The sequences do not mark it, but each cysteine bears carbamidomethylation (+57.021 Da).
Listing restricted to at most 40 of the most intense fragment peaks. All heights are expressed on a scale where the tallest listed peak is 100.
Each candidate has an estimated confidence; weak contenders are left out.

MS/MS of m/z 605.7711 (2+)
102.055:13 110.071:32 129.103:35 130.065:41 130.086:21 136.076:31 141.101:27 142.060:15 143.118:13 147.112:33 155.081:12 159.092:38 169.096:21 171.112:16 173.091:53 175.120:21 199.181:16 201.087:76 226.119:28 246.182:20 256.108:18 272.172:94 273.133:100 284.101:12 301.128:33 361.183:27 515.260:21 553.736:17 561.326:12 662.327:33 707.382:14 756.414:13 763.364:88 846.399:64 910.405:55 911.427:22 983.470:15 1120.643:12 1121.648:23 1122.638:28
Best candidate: NWM(+15.99)TFNEPR
Chance of being right: 0.99
Next best: none in contention
Mods: oxidation on M3
Molecular formula: C53H75N15O16S
Calculated mass: 1209.5237 Da
Backbone bonds with an ion: 6 of 8
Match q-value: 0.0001
Order not shown by the fragments: N1-W2, N6-E7
Peak annotations:
273.13	a(2)
272.17	y(2)
763.36	y(6)
910.41	y(7)
159.09	imm W
662.33	y(5)
301.13	b(2)
175.12	y(1)
515.26	y(4)
102.06	imm E
284.10	b(2)-NH3

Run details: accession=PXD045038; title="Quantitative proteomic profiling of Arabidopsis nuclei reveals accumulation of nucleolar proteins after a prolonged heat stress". Derived from Arabidopsis thaliana. Sample conditions: strain: Col-0; material: seedling nuclei; time: 15-day-old seedlings; medium: MS medium with 1% sucrose; extract: nuclear protein extract. The protease here was trypsin. Measurements were performed with Q Exactive Plus as the instrument.